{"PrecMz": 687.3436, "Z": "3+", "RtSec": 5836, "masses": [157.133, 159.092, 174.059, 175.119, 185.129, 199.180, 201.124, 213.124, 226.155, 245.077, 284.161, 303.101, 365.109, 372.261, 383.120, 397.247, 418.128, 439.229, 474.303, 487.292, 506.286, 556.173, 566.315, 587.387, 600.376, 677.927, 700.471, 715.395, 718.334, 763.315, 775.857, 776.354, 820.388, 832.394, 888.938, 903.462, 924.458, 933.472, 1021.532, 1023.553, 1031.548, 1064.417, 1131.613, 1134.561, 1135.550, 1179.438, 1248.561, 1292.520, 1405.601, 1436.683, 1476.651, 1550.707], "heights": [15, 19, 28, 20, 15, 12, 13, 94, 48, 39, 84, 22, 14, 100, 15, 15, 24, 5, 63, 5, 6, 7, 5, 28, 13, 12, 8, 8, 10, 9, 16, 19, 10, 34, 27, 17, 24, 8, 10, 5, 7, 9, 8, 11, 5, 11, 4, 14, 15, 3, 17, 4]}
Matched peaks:
372.261 → y3+ +PKK
487.292 → y4+ +D
600.376 → y5+ +L
715.395 → y6+ +D
903.462 → y8+ +GM
1031.548 → y9+ +K
1134.561 → y10+ +C
718.334 → y12++ +DW
1550.707 → y13+ +D
775.857 → y13++
832.394 → y14++ +L
888.938 → y15++ +L
924.458 → y16++ +A
213.124 → b2+ +[Acetyl]-AV
284.161 → b3+ +A
397.247 → b4+ +L
185.129 → a2+
226.155 → int PK
159.092 → imm. W
776.354 → y13++ isotope
Best candidate: [Acetyl]-AVALLDDWCKGMDLDPKK [0.99]
Modified residues: acetylation on the N-terminus
Monoisotopic mass: 2059.0118 Da
Error: -1.4 ppm
Species: Mus musculus
Observed mass: 2059.009 Da
Stretches of unproven order: A1-V2, D7-W8, G11-M12, P16-K18

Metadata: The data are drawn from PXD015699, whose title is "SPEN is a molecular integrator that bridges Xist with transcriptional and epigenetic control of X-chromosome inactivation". The origin of the sample is Mus musculus. Sample details: material: nuclear extract; extract: GFP-trap immunoprecipitate. Enzyme used for proteolysis: trypsin. The instrument was Q Exactive HF-X, and the fragmentation method was HCD.